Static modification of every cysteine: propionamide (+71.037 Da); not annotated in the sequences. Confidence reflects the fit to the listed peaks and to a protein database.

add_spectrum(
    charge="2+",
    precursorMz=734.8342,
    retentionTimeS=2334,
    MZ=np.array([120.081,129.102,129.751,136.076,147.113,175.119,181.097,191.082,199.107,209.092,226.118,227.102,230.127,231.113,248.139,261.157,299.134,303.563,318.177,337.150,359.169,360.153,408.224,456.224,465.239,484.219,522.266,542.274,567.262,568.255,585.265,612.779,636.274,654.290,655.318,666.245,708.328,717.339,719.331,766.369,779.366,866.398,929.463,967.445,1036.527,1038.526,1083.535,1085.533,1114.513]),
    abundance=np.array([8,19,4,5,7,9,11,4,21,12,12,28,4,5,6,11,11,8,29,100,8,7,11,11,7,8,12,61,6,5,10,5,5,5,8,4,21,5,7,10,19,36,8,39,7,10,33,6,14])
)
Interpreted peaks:
120.081 imm(F)
129.102 y1-H2O
147.113 y1
199.107 a2
209.092 b2-H2O
226.118 int PQ
227.102 b2
261.157 y2
337.150 b3-H2O
408.224 y3
522.266 y4
585.265 b5-H2O
612.779 y11-H2O 2+
708.328 y6
779.366 y7
866.398 y8
967.445 y9
1114.513 y10
Best hit: EPQFTSAGENFNK, probability 99%
Mods: none
Theoretical neutral mass: 1467.6630 Da
Backbone bonds with an ion: 10 of 12
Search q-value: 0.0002
Protein match: Cytosol aminopeptidase (LAP3, P00727)
Position in protein: 49-61
Protein's organism: Bos taurus
Order not shown by the fragments: E1-P2, G8-E9

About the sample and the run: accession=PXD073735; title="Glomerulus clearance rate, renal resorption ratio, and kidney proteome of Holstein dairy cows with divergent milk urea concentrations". The biological source of the sample is Bos taurus. Cleaved with trypsin. Source instrument: Q Exactive HF.